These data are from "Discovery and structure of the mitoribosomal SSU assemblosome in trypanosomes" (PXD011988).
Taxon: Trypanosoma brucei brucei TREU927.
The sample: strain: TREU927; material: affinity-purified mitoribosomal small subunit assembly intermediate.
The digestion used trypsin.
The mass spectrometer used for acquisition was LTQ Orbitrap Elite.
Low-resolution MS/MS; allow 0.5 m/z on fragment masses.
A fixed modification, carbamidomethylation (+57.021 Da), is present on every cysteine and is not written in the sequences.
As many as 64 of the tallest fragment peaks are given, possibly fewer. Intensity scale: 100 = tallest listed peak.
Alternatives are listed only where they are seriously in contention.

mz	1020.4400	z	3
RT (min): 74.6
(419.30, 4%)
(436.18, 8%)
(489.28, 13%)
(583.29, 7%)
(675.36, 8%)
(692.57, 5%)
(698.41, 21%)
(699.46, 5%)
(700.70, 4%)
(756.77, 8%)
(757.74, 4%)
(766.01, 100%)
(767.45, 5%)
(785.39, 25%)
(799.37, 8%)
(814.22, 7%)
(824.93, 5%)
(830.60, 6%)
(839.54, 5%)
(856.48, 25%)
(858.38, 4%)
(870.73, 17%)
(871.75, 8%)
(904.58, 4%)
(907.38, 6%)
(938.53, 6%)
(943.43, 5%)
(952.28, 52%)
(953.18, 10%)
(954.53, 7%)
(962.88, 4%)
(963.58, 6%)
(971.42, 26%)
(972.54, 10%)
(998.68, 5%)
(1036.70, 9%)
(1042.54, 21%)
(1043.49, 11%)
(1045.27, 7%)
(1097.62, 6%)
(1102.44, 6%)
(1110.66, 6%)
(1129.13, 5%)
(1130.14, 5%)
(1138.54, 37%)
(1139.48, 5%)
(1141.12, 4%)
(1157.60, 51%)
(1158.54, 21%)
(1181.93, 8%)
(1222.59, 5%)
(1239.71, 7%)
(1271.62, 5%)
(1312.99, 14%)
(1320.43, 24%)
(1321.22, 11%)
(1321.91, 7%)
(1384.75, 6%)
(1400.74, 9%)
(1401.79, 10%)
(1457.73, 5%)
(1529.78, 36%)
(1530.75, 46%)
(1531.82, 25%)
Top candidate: GAYEFWLDRDFEPLYDADASDFCEK (prob. 99%)
Modifications: only the fixed ones
Formula: C139H187N31O46S
Error: +0.5 ppm
Cleavages seen: 13 of 24
Residues the ladder does not order: G1-Y3, F5-F11, P13-L14, C23-K25
Fragment ions: 436.18 y3 +CEK, 583.29 y4 +F, 698.41 y5 +D, 785.39 y6 +S, 856.48 y7 +A, 971.42 y8 +D, 1042.54 y9 +A, 1157.60 y10 +D, 1530.75 y13 +PLY, 766.01 y13^2, 830.60 y14^2 +E, 1320.43 y21^2, 1384.75 y22^2 +E, 1400.74 b11, 1529.78 b12 +E, 870.73 b14^2 +PL, 952.28 b15^2 +Y, 1045.27 b17^2 +DA, 1181.93 b20^2 +DAS, 1312.99 b22^2 +DF, 419.30 y3-NH3, 767.45 y6-H2O, 1129.13 b19-H2O^2, 1110.66 a9, 699.46 y5 iso1, 972.54 y8 iso1, 1043.49 y9 iso1, 1158.54 y10 iso1, 1401.79 b11 iso1, 1531.82 y13 iso1